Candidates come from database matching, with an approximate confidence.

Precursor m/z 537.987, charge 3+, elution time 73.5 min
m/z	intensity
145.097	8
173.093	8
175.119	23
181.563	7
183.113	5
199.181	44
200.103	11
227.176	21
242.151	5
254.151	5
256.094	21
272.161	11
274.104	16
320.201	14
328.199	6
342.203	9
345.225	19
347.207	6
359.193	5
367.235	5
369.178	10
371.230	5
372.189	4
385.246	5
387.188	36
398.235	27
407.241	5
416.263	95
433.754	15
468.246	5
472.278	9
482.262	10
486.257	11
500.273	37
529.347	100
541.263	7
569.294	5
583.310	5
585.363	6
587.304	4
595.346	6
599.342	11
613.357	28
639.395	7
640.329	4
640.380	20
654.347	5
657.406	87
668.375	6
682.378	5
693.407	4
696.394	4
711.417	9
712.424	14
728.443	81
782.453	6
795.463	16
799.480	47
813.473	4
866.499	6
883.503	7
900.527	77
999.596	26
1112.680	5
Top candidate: ILDSALVTAAQLAK(ac)R
Est. probability: 99%
Mods: acetylation on K14
Explained intensity: 84%
Cleavages seen: 12 of 14
Protein: Heat shock protein 104 (HSP104, P31539)
Position in protein: 367-381
Taxon: Saccharomyces cerevisiae
Explained peaks:
145.097	8	int TA-CO
173.093	8	int TA
175.119	23	y1+
181.563	7	n/a
183.113	5	n/a
199.181	44	a2+
200.103	11	int AQ
227.176	21	b2+
242.151	5	int QL
254.151	5	int SAL-H2O
256.094	21	int DSA-H2O
272.161	11	int SAL
274.104	16	int DSA
320.201	14	n/a
328.199	6	y2-NH3+
342.203	9	b3+
345.225	19	y2+
347.207	6	n/a
359.193	5	n/a
367.235	5	n/a
369.178	10	n/a
371.230	5	int SALV
372.189	4	int TAAQ
385.246	5	int ALVT
387.188	36	int LDSA
398.235	27	n/a
407.241	5	n/a
416.263	95	y3+
433.754	15	n/a
468.246	5	n/a
472.278	9	a5+
482.262	10	b5-H2O+
486.257	11	n/a
500.273	37	b5+
529.347	100	y4+
541.263	7	n/a
569.294	5	n/a
583.310	5	n/a
585.363	6	a6+
587.304	4	n/a
595.346	6	b6-H2O+
599.342	11	n/a
613.357	28	b6+
639.395	7	n/a
640.329	4	n/a
640.380	20	y5-NH3+
654.347	5	n/a
657.406	87	y5+
668.375	6	n/a
682.378	5	n/a
693.407	4	n/a
696.394	4	n/a
711.417	9	y6-NH3+
712.424	14	b7+
728.443	81	y6+
782.453	6	y7-NH3+
795.463	16	b8-H2O+
799.480	47	y7+
813.473	4	b8+
866.499	6	b9-H2O+
883.503	7	y8-NH3+
900.527	77	y8+
999.596	26	y9+
1112.680	5	y10+

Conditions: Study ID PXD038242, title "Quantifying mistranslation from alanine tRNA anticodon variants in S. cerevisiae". The sample was taken from Saccharomyces cerevisiae. Protease: trypsin. Instrument = Orbitrap Eclipse; fragmentation = HCD.